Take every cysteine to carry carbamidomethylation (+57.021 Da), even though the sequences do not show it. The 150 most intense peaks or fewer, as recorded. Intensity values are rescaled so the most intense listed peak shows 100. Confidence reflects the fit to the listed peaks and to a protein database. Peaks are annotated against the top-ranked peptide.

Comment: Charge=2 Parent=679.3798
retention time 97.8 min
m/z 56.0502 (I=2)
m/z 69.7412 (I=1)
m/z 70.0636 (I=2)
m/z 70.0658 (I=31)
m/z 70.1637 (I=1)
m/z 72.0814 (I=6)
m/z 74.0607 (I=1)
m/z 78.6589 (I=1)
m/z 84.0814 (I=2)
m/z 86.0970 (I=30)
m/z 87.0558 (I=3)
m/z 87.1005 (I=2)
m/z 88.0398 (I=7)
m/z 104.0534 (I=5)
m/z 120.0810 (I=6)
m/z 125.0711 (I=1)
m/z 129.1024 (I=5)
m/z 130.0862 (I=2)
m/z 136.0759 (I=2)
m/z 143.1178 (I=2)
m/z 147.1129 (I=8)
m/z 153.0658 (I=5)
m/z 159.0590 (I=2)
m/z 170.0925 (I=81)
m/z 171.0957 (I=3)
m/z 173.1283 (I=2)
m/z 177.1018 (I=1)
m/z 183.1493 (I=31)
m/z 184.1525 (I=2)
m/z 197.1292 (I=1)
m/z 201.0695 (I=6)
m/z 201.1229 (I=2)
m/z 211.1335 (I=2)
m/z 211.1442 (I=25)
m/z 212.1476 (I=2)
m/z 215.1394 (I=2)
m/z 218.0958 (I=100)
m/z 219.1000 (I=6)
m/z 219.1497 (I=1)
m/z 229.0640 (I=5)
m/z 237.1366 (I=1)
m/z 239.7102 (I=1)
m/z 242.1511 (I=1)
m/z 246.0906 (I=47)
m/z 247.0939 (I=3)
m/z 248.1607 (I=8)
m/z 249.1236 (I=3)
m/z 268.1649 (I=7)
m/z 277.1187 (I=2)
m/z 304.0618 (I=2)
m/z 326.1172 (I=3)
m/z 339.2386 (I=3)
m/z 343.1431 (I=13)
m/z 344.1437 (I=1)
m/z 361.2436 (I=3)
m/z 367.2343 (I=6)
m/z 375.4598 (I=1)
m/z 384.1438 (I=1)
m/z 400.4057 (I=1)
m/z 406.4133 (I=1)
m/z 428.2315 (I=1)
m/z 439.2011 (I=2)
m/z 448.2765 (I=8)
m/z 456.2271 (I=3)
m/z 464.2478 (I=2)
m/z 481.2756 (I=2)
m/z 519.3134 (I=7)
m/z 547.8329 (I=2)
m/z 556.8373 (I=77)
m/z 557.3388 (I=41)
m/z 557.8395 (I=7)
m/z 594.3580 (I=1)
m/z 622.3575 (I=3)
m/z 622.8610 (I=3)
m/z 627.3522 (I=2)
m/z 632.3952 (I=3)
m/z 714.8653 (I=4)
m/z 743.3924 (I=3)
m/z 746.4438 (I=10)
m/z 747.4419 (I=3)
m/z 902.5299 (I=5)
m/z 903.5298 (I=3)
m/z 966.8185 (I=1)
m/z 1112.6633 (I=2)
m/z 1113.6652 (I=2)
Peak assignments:
* 70.0658 = imm(P)
* 72.0814 = imm(V)
* 74.0607 = imm(T)
* 84.0814 = imm(K-NH3)
* 86.0970 = imm(L/I)
* 87.0558 = a1
* 87.1005 = imm(L/I) iso1
* 104.0534 = imm(M)
* 129.1024 = y1-H2O
* 130.0862 = y1-NH3
* 147.1129 = y1
* 173.1283 = int SL-CO
* 183.1493 = int PL-CO
* 184.1525 = int PL-CO iso1
* 197.1292 = int LT-H2O
* 201.1229 = int SL
* 211.1442 = int PL
* 212.1476 = int PL iso1
* 215.1394 = int LT
* 218.0958 = a2
* 219.1000 = a2 iso1
* 229.0640 = b2-NH3
* 246.0906 = b2
* 247.0939 = b2 iso1
* 248.1607 = y2
* 268.1649 = int PLG
* 326.1172 = b3-NH3
* 343.1431 = b3
* 344.1437 = b3 iso1
* 361.2436 = y3
* 367.2343 = int PLGV
* 428.2315 = a4
* 439.2011 = b4-NH3
* 448.2765 = y4
* 456.2271 = b4
* 481.2756 = int PLGVN
* 519.3134 = y5
* 547.8329 = y11-H2O²⁺
* 556.8373 = y11²⁺
* 557.3388 = y11²⁺ iso1
* 557.8395 = y11²⁺ iso2
* 594.3580 = int PLGVNL
* 622.3575 = y12²⁺
* 622.8610 = y12²⁺ iso1
* 632.3952 = y6
* 746.4438 = y7
* 747.4419 = y7 iso1
* 902.5299 = y9
* 903.5298 = y9 iso1
* 1112.6633 = y11
* 1113.6652 = y11 iso1
Possible peptides:
1) NMPLGVNLASLTK 99%
Formula: C59H104N16O18S | Theoretical neutral mass: 1356.7435 Da | Intensity explained: 78% | Backbone bonds with an ion: 11 of 12 | Species: Cryptococcus neoformans | Order not shown by the fragments: G5-V6

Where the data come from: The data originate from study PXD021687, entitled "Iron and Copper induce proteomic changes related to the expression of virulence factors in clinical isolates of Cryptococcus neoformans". The sample derives from Cryptococcus neoformans VNI. Cells were broken by bead beating in lysis buffer and the cytoplasmic extract was cleaned on a concentrator gel. Proteins were reduced, alkylated and digested in-gel with trypsin. Label-free nanoLC-MS/MS was run on an EASY-nLC1000 with a Q Exactive HF. Recorded for this sample: strain: clinical isolate 2807 (VNI); material: cytoplasmic protein extract of yeast cells; medium: minimal medium. Proteins were subjected to digestion with trypsin. Measurements were performed with Q Exactive HF as the instrument.